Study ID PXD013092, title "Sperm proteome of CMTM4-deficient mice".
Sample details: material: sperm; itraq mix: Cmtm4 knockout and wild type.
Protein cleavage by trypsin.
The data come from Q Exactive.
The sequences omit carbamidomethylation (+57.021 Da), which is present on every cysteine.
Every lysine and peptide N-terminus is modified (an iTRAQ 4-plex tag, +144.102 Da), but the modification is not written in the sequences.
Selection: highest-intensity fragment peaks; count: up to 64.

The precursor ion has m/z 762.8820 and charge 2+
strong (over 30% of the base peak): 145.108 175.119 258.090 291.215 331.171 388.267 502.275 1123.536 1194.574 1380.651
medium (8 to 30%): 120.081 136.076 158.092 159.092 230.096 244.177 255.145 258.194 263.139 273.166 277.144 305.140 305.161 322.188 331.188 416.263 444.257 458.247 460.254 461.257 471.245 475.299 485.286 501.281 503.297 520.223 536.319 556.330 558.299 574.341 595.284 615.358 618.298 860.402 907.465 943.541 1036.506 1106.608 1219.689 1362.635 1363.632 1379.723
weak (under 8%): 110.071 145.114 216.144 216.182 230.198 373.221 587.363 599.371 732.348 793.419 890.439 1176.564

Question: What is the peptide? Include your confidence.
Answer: WASENQETLFR (0.99)

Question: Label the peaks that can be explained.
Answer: 145.108 (tag ion), 1194.574 (y(10)), 175.119 (y(1)), 1123.536 (y(9)), 907.465 (y(7)), 536.319 (y(4)), 120.081 (F immonium), 331.188 (b(1)), 159.092 (W immonium), 305.161 (y(2)-NH3), 618.298 (b(4)), 1036.506 (y(8)), 158.092 (y(1)-NH3), 471.245 (b(3)-H2O), 860.402 (b(6)), 322.188 (y(2)), 890.439 (y(7)-NH3), 732.348 (b(5)), 1176.564 (y(10)-H2O), 793.419 (y(6))

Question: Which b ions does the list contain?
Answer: b1, b4, b5 and b6.

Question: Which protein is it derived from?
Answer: Thioredoxin domain-containing protein 11 (Txndc11, Q8K2W3), residues 315 to 325.

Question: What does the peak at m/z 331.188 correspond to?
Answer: The peak at m/z 331.188 is assigned to b(1), which represents the first residue (W), charge 1+.